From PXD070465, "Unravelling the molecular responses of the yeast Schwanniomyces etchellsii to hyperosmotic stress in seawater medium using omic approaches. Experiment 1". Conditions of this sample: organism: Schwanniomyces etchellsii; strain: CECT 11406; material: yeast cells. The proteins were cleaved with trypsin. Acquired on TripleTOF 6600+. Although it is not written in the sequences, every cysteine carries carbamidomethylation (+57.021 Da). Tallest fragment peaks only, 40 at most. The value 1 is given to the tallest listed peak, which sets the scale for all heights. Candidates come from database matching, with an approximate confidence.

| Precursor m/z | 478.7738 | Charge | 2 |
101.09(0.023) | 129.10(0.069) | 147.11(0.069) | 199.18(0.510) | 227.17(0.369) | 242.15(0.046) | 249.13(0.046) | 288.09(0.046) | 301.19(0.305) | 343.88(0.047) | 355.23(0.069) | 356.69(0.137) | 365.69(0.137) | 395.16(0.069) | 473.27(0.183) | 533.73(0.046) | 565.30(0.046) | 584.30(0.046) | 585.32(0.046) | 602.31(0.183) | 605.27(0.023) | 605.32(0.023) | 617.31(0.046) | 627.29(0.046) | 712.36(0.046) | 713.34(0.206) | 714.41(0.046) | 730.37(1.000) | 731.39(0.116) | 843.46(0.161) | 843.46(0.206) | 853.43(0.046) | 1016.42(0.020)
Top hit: LLQETAPGK, 99%
Modified residues: none | Calculated mass: 955.5338 Da | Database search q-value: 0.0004 | Observed mass: 955.533 Da
Interpreted peaks: y1 at 147.11; y3 at 301.19; y5 at 473.27; y6 at 602.31; y7 at 730.37; y7++ at 365.69; y8 at 843.46; b2 at 227.17; b3 at 355.23; b5 at 585.32; y6-H2O at 584.30; y7-H2O at 712.36; y7-NH3 at 713.34; y7-H2O++ at 356.69; a2 at 199.18; int. LQ at 242.15